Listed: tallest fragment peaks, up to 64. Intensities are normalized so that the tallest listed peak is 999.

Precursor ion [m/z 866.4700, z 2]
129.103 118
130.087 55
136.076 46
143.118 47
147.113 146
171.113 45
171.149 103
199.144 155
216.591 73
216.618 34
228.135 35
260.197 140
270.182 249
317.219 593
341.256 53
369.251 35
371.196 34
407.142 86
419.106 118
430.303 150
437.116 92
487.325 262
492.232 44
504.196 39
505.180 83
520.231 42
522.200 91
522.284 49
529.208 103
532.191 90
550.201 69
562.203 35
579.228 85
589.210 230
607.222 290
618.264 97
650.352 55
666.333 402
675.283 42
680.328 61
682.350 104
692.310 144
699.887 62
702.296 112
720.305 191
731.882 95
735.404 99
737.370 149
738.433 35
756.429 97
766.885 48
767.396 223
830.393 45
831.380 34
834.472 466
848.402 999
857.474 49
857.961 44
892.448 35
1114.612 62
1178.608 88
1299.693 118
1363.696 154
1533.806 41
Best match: VVAVGQGTKDEQM(+15.99)ILK (confident, 99%)
Modifications: oxidation on M13
Monoisotopic mass: 1730.9237 Da
Precursor error: +1.0 ppm
Intensity explained: 35%
Backbone bonds with an ion: 8 of 15
Taxon: Segatella baroniae
Precursor neutral mass: 1730.925 Da
Residues the ladder does not order: G5-Q6, G7-K9, D10-M13
Annotated peaks:
y1 147.11
y2 260.20
y7 892.45
y10 1178.61
y12 1363.70
y12^2 682.35
y13^2 731.88
y14 1533.81
y14^2 767.40
b2 199.14
b3 270.18
b4 369.25
b13^2 680.33
y1-H2O 129.10
y1-NH3 130.09
y10-CH4SO 1114.61
y12-CH4SO 1299.69
y12-CH4SO^2 650.35
y13-CH4SO^2 699.89
y14-CH4SO^2 735.40
a2 171.15
a4 341.26
precursor-CH4SO^2 834.47
precursor-H2O^2 857.47
precursor-NH3^2 857.96
AVG internal 228.14

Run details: The specimen is from Segatella baroniae B14. Sample details: strain: B14; material: cells; medium: M2-B. The protease here was trypsin. Which instrument and fragmentation? Q Exactive HF and HCD.